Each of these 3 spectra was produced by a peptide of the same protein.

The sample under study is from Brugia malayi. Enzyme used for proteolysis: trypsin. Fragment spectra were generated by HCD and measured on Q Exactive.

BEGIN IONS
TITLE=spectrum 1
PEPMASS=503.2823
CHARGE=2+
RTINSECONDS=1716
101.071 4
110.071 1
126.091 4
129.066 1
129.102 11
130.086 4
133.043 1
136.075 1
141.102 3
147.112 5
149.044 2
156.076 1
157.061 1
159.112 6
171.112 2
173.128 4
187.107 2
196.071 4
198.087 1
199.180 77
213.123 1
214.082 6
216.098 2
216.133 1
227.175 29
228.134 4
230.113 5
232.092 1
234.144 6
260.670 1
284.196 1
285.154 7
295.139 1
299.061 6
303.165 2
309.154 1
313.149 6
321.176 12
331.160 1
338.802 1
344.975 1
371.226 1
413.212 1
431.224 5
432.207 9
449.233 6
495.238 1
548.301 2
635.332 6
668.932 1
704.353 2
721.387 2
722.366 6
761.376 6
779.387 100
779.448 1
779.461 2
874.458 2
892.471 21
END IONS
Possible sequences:
- ILGSSVQSSK	0.99
Fragment annotation: 779.387 = y(8) | 199.180 = a(2) | 227.175 = b(2) | 892.471 = y(9) | 321.176 = y(3) | 129.102 = y(1)-H2O | 432.207 = y(4)-NH3 | 761.376 = y(8)-H2O | 722.366 = y(7) | 214.082 = int(GSS-H2O) | 449.233 = y(4) | 635.332 = y(6) | 234.144 = y(2) | 159.112 = int(SV-CO) | 147.112 = y(1) | 431.224 = y(4)-H2O | 130.086 = y(1)-NH3 | 101.071 = immonium Q | 228.134 = int(VQ) | 187.107 = int(SV) | 171.112 = int(LG) | 303.165 = y(3)-H2O | 874.458 = y(9)-H2O | 216.098 = int(QS) | 548.301 = y(5) | 704.353 = y(7)-H2O | 232.092 = int(GSS) | 284.196 = b(3) | 331.160 = int(GSSV) | 216.133 = y(2)-H2O | 198.087 = int(QS-H2O) | 371.226 = b(4)

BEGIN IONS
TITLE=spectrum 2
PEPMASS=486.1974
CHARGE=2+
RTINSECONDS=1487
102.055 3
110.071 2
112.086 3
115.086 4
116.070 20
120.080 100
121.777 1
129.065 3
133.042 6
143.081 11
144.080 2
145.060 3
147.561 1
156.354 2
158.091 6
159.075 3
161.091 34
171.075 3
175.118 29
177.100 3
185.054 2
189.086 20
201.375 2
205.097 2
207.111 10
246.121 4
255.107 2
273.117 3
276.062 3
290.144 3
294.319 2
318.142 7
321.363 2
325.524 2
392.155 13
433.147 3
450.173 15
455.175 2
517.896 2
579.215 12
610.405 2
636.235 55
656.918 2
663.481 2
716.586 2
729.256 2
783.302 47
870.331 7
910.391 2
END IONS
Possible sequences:
- TSFGEC(+57.02)DR	0.99
Fragment annotation: 120.080 = immonium F | 636.235 = y(5) | 783.302 = y(6) | 161.091 = a(2) | 175.118 = y(1) | 189.086 = b(2) | 450.173 = y(3) | 392.155 = y(6) 2+ | 579.215 = y(4) | 870.331 = y(7) | 318.142 = b(3)-H2O | 133.042 = immonium C(cam) | 158.091 = y(1)-NH3 | 177.100 = int(FG-CO) | 102.055 = immonium E | 171.075 = b(2)-H2O | 276.062 = int(C(+57.02)D) | 273.117 = y(2)-NH3 | 112.086 = immonium R-NH3 | 290.144 = y(2) | 433.147 = y(3)-NH3 | 205.097 = int(FG)

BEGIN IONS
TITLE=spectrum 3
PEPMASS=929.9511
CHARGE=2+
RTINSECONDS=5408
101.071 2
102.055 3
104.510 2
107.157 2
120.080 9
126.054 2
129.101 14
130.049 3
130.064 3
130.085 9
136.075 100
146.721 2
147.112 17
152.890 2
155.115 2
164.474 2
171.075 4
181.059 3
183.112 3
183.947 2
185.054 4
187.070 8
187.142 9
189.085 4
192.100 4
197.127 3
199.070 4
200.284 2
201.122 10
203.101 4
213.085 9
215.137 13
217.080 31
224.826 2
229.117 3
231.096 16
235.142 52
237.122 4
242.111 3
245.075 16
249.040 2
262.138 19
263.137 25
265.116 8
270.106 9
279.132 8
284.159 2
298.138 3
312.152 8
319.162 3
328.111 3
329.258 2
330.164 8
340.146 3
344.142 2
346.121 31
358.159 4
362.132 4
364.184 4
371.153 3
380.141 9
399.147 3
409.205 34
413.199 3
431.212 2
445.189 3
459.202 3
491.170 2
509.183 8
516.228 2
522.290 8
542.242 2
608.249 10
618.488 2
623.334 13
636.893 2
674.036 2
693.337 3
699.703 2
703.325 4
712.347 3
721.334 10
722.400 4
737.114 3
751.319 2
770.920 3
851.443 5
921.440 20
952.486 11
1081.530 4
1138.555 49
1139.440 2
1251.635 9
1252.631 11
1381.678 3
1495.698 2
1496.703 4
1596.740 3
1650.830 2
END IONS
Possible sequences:
- VYTDEIGETEVTIFDK	0.99
Fragment annotation: 136.075 = immonium Y | 235.142 = a(2) | 1138.555 = y(10) | 409.205 = y(3) | 346.121 = int(TDE) | 217.080 = int(TD) | 263.137 = b(2) | 921.440 = p-NH3 2+ | 262.138 = y(2) | 147.112 = y(1) | 231.096 = int(ET) | 245.075 = int(DE) | 129.101 = y(1)-H2O | 215.137 = int(TI) | 623.334 = y(5) | 952.486 = y(8) | 1252.631 = y(11) 13C | 201.122 = int(VT) | 721.334 = b(6) | 608.249 = b(5) | 120.080 = immonium F | 213.085 = int(ET-H2O) | 187.142 = int(TI-CO) | 380.141 = int(YTD) | 1251.635 = y(11) | 130.085 = y(1)-NH3 | 509.183 = int(YTDE) | 187.070 = int(GE) | 312.152 = int(TEV-H2O) | 330.164 = int(TEV) | 265.116 = int(YT) | 522.290 = y(4) | 851.443 = y(7) | 203.101 = int(ET-CO) | 362.132 = int(YTD-H2O) | 364.184 = b(3) | 189.085 = int(TD-CO) | 199.070 = int(TD-H2O) | 1081.530 = y(9) | 703.325 = b(6)-H2O | 358.159 = int(DEI) | 237.122 = int(YT-CO) | 722.400 = y(6) | 1496.703 = y(13) 13C | 328.111 = int(TDE-H2O) | 459.202 = int(TDEI) | 1596.740 = y(14) | 183.112 = int(VT-H2O) | 102.055 = immonium E | 693.337 = a(6) | 197.127 = int(TI-H2O) | 229.117 = int(EV) | 340.146 = int(DEI-H2O) | 1495.698 = y(13) | 431.212 = int(TEVT)

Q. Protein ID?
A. T-complex protein 1 subunit theta (bma-cct-8, A0A0J9Y538).

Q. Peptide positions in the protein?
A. ILGSSVQSSK (207-216), TSFGECDR (342-349), VYTDEIGETEVTIFDK (350-365).

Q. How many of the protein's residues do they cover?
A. 34 of 546 residues, which is 6%.